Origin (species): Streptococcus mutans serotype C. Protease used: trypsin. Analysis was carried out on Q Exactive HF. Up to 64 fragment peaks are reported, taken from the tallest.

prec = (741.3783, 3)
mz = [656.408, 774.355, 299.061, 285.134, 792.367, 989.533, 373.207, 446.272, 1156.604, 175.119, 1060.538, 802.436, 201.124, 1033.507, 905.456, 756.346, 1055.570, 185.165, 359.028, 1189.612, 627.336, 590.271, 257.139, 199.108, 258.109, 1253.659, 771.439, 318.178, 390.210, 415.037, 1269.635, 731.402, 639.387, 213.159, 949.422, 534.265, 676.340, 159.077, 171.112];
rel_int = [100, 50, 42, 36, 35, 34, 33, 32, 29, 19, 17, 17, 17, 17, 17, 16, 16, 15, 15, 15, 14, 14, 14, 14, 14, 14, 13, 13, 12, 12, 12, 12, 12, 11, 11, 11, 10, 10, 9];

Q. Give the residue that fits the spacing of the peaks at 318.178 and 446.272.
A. Between the peaks lies a gap of 128.094, matching lysine (K), for which the residue mass is 128.095.

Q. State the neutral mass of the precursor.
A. That works out to 2221.113 Da: (m/z − 1.00728) × 3.

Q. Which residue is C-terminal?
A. It is lysine (K).

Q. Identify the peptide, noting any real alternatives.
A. HFSAFTTIQEAAFDPIKNGK (confidence 99%)

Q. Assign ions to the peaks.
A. 318.178 [y3], 446.272 [y4], 656.408 [y6], 771.439 [y7], 989.533 [y9], 1189.612 [y11], 285.134 [b2], 590.271 [b5], 792.367 [b7], 905.456 [b8], 1033.507 [b9], 639.387 [y6-NH3], 774.355 [b7-H2O], 257.139 [a2], 159.077 [int. SA], 258.109 [int. QE]

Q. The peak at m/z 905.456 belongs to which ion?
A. m/z 905.456 corresponds to b8, i.e. the first 8 residues (HFSAFTTI), charge 1+.